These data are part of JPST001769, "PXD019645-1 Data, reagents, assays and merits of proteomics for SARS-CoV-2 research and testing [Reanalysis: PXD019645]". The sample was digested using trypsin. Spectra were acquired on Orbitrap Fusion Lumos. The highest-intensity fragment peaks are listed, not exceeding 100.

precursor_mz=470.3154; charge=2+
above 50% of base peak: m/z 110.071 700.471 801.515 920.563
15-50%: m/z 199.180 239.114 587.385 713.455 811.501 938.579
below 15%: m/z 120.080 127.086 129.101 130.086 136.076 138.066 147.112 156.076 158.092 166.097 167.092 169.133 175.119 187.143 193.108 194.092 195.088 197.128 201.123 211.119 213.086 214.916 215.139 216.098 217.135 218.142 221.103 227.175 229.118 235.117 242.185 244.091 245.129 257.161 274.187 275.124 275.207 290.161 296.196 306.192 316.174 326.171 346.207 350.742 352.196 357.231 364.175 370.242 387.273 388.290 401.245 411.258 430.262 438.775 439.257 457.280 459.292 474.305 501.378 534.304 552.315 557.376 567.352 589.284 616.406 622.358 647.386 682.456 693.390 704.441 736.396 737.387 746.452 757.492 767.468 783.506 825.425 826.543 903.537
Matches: {"ILPDILKK": "90%"}
Elemental formula: C45H82N10O11 | Mass error: -0.2 ppm | Matched intensity: 13% | Backbone bonds with an ion: 7 of 7 | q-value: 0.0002 | Precursor neutral mass: 938.616 Da
Explained peaks:
y1	147.112
y2	275.207
y3	388.290
y4	501.378
y5	616.406
y6	713.455
y6^2+	357.231
y7	826.543
b2	227.175
b4	439.257
y1-H2O	129.101
y1-NH3	130.086
a2	199.180
a4	411.258
Likely co-fragmented peptide: LMAYLAGAK, charge 2, m/z 469.26; its peaks: b2 245.129, y4 346.207, y5 459.292, y6 622.358, y7 693.390